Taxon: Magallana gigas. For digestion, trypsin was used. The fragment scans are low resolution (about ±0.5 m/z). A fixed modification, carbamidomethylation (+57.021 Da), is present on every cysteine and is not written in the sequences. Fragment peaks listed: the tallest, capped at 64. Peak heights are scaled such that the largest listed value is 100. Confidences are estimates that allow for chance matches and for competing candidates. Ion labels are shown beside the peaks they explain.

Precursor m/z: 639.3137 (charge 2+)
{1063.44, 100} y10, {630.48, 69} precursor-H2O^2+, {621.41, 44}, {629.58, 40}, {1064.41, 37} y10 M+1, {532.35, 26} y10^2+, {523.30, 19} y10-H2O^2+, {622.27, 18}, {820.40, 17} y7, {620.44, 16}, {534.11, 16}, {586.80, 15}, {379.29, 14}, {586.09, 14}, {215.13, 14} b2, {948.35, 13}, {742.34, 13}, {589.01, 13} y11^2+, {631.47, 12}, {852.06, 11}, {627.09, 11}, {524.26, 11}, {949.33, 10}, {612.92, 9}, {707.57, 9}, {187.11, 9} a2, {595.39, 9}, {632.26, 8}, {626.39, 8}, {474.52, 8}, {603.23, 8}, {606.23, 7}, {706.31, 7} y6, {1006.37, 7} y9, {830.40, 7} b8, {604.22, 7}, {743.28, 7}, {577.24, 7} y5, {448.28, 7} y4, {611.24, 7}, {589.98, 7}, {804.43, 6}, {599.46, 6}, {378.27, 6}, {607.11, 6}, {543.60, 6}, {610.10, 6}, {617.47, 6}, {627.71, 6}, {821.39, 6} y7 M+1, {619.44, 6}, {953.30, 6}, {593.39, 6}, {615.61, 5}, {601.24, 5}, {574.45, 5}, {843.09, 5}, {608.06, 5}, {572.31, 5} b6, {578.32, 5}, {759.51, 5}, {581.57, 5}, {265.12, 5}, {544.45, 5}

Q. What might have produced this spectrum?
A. TLGGENEETLSK [0.99]

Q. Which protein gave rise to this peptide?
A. Dynein heavy chain, cytoplasmic (CGI_10004652, K1QHK9), residues 2589 to 2600 (other genes whose proteins hold it: 2).

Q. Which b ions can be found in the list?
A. b2, b6 and b8.

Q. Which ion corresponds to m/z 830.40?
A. m/z 830.40, ion b8, the first 8 residues (TLGGENEE), charge 1+.